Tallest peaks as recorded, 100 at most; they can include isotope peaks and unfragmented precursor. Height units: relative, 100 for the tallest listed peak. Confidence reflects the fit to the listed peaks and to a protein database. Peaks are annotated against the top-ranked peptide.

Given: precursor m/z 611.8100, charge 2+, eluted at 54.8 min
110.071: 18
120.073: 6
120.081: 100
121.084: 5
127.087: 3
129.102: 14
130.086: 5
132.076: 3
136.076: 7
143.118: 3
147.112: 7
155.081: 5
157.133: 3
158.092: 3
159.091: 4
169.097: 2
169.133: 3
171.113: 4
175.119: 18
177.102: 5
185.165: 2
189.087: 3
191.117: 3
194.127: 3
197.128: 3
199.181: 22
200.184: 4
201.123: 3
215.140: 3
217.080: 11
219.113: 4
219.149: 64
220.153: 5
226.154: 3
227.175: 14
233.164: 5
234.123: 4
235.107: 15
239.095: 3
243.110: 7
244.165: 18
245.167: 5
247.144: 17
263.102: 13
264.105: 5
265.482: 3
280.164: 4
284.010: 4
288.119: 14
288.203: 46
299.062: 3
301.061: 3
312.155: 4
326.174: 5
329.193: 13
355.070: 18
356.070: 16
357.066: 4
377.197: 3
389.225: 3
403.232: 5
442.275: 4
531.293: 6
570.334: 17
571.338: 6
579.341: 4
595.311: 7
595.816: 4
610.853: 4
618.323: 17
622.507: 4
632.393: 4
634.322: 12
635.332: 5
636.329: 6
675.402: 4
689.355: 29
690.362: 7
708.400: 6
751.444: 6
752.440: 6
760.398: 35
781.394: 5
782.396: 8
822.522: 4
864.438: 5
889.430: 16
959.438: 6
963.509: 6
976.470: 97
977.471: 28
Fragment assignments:
m/z 175.12: y1+ +R
m/z 288.20: y2+ +L
m/z 403.23: y3+ +D
m/z 531.29: y4+ +Q
m/z 618.32: y5+ +S
m/z 689.36: y6+ +A
m/z 760.40: y7+ +A
m/z 889.43: y8+ +E
m/z 976.47: y9+ +S
m/z 247.14: b2+ +FV
m/z 158.09: y1-NH3+
m/z 959.44: y9-NH3+
m/z 219.15: a2+
m/z 189.09: internal-SE-CO
m/z 217.08: internal-SE
m/z 288.12: internal-SEA
m/z 120.08: immonium F
m/z 121.08: immonium F isotope
m/z 220.15: a2+ isotope
m/z 690.36: y6+ isotope
m/z 977.47: y9+ isotope
Possible peptides:
1. FVSEAASQDLR 99%
Mods: none
Elemental formula: C52H83N15O19
Precursor error: +5.3 ppm
Explained intensity: 55%
Bonds covered: 9 of 10
Protein: E3 ubiquitin-protein ligase ZNRF4 (ZNRF4, Q8WWF5)
Species: Homo sapiens
Order taken from the database: F1-V2

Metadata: This sample is of Homo sapiens origin. Ion dissociation was performed by HCD.